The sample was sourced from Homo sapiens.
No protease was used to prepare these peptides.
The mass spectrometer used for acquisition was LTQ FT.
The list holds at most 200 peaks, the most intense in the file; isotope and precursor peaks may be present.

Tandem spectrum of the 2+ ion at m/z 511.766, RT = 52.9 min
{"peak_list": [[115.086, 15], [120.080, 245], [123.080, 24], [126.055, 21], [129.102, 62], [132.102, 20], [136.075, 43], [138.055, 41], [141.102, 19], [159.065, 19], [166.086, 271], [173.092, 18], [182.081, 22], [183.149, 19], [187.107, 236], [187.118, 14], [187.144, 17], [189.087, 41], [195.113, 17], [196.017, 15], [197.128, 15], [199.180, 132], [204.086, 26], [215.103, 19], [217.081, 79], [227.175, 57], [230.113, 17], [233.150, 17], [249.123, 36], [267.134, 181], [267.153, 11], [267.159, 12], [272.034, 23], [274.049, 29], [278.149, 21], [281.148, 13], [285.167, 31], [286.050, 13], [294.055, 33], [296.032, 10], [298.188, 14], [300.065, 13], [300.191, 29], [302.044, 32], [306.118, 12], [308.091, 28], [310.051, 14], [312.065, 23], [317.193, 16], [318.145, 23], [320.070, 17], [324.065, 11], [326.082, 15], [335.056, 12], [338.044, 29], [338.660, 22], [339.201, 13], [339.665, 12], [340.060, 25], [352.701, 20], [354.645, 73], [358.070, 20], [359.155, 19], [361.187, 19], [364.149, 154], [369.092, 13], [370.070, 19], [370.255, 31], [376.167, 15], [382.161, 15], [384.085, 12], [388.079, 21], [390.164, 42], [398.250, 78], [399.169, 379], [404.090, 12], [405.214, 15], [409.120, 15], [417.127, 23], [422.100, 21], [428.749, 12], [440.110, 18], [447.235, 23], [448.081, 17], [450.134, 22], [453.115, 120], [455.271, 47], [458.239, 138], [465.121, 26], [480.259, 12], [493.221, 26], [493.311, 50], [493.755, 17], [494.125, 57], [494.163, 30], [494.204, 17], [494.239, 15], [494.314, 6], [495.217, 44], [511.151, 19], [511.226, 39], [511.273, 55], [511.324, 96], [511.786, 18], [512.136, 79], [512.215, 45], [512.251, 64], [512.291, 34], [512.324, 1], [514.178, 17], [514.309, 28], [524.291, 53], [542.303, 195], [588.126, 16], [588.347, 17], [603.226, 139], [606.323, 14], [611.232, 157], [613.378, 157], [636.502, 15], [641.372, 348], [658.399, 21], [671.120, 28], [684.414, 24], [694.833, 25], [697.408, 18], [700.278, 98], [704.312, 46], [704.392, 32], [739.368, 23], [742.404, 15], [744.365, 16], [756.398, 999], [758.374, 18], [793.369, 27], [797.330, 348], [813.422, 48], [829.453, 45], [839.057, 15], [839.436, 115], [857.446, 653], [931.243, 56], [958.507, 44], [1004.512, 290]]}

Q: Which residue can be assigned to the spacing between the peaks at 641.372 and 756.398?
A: That is a gap of 115.026, so it matches aspartate (D) (residue mass 115.027).

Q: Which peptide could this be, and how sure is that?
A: RQIGSVDTF - secure, 99%

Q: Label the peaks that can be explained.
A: 120.080 imm. F, 166.086 y1, 187.107 internal SV, 189.087 internal DT-CO, 215.103 internal VD, 217.081 internal DT, 249.123 y2-H2O, 267.134 y2, 267.153 b2-H2O, 285.167 b2, 359.155 internal GSVD, 364.149 y3-H2O, 370.255 a3, 382.161 y3, 398.250 b3, 455.271 b4, 514.309 a5, 524.291 b5-H2O, 542.303 b5, 613.378 a6, 641.372 b6, 739.368 b7-NH3, 756.398 b7, 829.453 a8, 839.436 b8-H2O, 857.446 b8

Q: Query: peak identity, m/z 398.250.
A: The ion observed at m/z 398.250 is b3. It represents the first 3 residues (RQI), charge 1+.